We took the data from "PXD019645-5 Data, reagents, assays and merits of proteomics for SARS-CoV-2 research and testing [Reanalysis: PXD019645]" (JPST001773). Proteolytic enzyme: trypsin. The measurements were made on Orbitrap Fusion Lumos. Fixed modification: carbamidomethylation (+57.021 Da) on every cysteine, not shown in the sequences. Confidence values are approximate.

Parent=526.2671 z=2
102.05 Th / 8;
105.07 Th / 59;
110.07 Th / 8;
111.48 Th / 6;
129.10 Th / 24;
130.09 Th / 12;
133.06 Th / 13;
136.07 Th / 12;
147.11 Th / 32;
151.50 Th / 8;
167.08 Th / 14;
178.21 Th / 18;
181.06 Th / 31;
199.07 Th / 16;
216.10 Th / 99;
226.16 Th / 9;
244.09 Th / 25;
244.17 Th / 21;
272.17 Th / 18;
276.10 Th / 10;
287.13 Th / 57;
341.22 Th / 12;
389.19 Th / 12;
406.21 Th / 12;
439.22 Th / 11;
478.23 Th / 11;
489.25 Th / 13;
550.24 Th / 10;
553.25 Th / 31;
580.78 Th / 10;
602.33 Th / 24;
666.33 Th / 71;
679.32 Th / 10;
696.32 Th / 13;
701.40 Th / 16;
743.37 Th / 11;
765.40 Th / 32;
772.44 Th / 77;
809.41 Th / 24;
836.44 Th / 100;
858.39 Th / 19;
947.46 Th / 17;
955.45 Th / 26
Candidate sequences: {"SQAVLM(ox)QMK": "almost certain"}
Mods: oxidation on M6; Error: -0.5 ppm; Explained intensity: 62%; Bond coverage: 6 of 8; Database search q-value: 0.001; Observed mass: 1050.520 Da; Residues whose order the peaks leave open: S1-Q2, Q7-M8
Explained peaks: 129.10 y(1)-H2O | 130.09 y(1)-NH3 | 147.11 y(1) | 199.07 b(2)-NH3 | 216.10 b(2) | 276.10 internal M(ox)Q | 287.13 b(3) | 389.19 y(3)-NH3 | 406.21 y(3) | 489.25 y(4)-CH4SO | 553.25 y(4) | 602.33 y(5)-CH4SO | 666.33 y(5) | 701.40 y(6)-CH4SO | 765.40 y(6) | 772.44 y(7)-CH4SO | 836.44 y(7) | 947.46 y(8)-NH3